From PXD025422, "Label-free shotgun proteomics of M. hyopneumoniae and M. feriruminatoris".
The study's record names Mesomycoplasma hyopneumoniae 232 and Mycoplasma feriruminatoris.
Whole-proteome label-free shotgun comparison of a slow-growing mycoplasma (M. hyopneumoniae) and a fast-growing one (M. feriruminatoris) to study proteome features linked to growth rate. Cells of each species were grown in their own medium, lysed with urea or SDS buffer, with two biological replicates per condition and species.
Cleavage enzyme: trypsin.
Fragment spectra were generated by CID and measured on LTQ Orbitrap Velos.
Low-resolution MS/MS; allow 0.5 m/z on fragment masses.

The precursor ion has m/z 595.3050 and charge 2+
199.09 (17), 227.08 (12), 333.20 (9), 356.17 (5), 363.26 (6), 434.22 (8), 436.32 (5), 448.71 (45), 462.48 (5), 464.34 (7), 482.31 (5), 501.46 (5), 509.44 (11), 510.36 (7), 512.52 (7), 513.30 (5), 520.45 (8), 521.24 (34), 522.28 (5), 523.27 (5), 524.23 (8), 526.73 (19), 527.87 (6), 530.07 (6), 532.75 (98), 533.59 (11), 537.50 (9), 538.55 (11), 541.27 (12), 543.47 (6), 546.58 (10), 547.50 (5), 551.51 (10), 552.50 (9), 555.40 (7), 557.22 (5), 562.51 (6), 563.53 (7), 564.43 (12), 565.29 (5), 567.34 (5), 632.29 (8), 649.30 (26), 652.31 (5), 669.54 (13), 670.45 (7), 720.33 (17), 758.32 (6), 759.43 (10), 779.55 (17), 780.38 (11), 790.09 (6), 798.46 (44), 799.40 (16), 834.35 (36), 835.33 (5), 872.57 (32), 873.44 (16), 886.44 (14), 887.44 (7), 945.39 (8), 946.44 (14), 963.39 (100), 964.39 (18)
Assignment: LIENAQSATDK
Chance of being right: 99%
Next best: none
Formula: C49H84N14O20
Mass error: -2.7 ppm
Backbone bonds with an ion: 7 of 10
Protein match: ATP-dependent zinc metalloprotease FtsH (ftsH, Q601M7)
Organism: Mesomycoplasma hyopneumoniae
Order not fixed by the main ion series: T9-K11
Explained peaks:
199.09  a2
227.08  b2
356.17  b3
363.26  y3
434.22  y4
482.31  y9++
521.24  y5
522.28  y5 13C
523.27  b5-H2O
524.23  b5-NH3
541.27  b5
632.29  y6-NH3
649.30  y6
652.31  b6-NH3
720.33  y7
834.35  y8
835.33  y8 13C
945.39  y9-H2O
946.44  y9-NH3
963.39  y9
964.39  y9 13C